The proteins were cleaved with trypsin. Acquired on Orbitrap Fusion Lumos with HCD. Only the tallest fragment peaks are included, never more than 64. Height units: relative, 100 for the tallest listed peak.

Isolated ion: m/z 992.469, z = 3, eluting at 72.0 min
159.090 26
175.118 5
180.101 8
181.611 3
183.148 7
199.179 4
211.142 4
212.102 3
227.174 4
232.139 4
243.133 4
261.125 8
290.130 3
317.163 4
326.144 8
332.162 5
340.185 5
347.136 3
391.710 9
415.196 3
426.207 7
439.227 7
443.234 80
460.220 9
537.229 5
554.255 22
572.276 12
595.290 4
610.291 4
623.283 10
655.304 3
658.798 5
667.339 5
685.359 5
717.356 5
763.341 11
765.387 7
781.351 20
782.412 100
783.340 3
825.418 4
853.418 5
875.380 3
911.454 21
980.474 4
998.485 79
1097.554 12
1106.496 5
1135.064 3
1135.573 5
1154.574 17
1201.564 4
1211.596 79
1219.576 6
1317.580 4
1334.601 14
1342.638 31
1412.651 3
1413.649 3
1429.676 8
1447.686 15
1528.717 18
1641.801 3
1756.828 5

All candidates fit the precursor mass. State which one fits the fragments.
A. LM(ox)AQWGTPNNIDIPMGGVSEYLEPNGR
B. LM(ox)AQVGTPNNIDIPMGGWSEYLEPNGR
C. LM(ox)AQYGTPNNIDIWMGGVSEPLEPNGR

C. For the b and y ions, the match counts are 8 for A, 10 for B and 25 for C.

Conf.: 0.99
Peak identities:
175.118  y1
232.139  y2
443.234  y4
572.276  y5
685.359  y6
782.412  y7
391.710  y7^2
911.454  y8
998.485  y9
1097.554  y10
1154.574  y11
1211.596  y12
1342.638  y13
1528.717  y14
1641.801  y15
1756.828  y16
261.125  b2
332.162  b3
460.220  b4
623.283  b5
781.351  b7
1106.496  b10
1219.576  b11
1334.601  b12
1447.686  b13
426.207  y4-NH3
765.387  y7-NH3
980.474  y9-H2O
717.356  b7-CH4SO
763.341  b7-H2O
1201.564  b11-H2O
1317.580  b12-NH3
1429.676  b13-H2O
595.290  a5
183.148  internal PL-CO
211.142  internal PL
212.102  internal PN
243.133  internal LE
326.144  internal PNN
340.185  internal EPL
347.136  internal M(ox)AQ
415.196  internal DIW
439.227  internal PNNI
554.255  internal PNNID
667.339  internal PNNIDI
159.090  W immonium